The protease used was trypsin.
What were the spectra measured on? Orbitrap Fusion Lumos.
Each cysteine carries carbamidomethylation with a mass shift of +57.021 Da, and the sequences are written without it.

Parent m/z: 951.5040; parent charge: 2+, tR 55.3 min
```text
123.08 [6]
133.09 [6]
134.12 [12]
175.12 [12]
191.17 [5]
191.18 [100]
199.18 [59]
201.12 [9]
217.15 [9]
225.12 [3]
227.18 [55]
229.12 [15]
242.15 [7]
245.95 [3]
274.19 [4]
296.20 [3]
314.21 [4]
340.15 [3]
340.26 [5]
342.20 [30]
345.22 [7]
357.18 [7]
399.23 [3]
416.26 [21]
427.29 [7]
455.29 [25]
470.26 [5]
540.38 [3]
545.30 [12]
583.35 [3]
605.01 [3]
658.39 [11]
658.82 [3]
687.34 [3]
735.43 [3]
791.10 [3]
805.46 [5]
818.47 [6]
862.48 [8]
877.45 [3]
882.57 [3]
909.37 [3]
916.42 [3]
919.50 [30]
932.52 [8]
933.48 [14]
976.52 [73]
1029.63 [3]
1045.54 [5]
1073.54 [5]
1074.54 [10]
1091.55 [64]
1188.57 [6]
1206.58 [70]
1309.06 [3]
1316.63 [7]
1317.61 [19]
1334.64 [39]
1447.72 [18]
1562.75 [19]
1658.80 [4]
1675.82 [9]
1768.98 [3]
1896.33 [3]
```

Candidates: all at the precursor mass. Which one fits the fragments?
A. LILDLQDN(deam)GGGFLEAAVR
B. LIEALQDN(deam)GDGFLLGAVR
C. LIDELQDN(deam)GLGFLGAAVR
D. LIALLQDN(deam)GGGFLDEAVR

Answer: A
Per candidate, the matched b and y ions number 19 for A, 5 for B, 8 for C and 5 for D.

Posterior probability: 99%
Annotated peaks:
- y(1), 175.12
- y(2), 274.19
- y(3), 345.22
- y(4), 416.26
- y(5), 545.30
- y(6), 658.39
- y(7), 805.46
- y(8), 862.48
- y(9), 919.50
- y(10), 976.52
- y(11), 1091.55
- y(12), 1206.58
- y(13), 1334.64
- y(14), 1447.72
- y(15), 1562.75
- y(16), 1675.82
- b(2), 227.18
- b(3), 340.26
- b(4), 455.29
- y(4)-NH3, 399.23
- y(11)-H2O, 1073.54
- y(12)-H2O, 1188.57
- y(13)-H2O, 1316.63
- y(13)-NH3, 1317.61
- y(13)-H2O 2+, 658.82
- y(16)-NH3, 1658.80
- a(2), 199.18
- a(4), 427.29
- internal LD-CO, 201.12
- internal LD, 229.12
- internal LQ, 242.15
- internal ILD, 342.20
- internal DLQ, 357.18
- internal LDLQ, 470.26